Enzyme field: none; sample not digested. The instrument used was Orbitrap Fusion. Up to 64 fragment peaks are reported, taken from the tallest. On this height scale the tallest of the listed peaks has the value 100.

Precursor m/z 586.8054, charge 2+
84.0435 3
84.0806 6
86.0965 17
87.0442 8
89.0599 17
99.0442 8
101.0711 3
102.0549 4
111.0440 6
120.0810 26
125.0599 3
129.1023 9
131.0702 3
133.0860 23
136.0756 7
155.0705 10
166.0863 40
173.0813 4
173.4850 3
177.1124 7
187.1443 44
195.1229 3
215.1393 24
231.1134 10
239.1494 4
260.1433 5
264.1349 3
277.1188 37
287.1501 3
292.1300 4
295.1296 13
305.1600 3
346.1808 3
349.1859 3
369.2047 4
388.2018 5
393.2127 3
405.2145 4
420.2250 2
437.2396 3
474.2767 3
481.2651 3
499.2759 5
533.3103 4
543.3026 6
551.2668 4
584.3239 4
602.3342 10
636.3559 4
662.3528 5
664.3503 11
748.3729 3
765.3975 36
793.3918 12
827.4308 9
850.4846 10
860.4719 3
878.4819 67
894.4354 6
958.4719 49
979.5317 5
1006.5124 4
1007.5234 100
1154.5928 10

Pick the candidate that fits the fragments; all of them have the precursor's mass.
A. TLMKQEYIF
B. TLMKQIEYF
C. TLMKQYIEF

C, namely TLMKQYIEF. Matches among the b and y ions: 9 for A, 8 for B and 11 for C.

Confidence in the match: very strong
Peak labels:
166.0863 → y1
295.1296 → y2
827.4308 → y6
958.4719 → y7
215.1393 → b2
346.1808 → b3
474.2767 → b4
602.3342 → b5
765.3975 → b6
878.4819 → b7
1007.5234 → b8
277.1188 → y2-H2O
405.2145 → y6-H2O 2+
584.3239 → b5-H2O
748.3729 → b6-NH3
860.4719 → b7-H2O
187.1443 → a2
850.4846 → a7
979.5317 → a8
260.1433 → int. MK
264.1349 → int. QY-CO
292.1300 → int. QY
388.2018 → int. MKQ
420.2250 → int. KQY
533.3103 → int. KQYI
551.2668 → int. MKQY
84.0435 → immonium E-H2O
84.0806 → immonium K-NH3
86.0965 → immonium L/I
101.0711 → immonium Q
102.0549 → immonium E
120.0810 → immonium F
136.0756 → immonium Y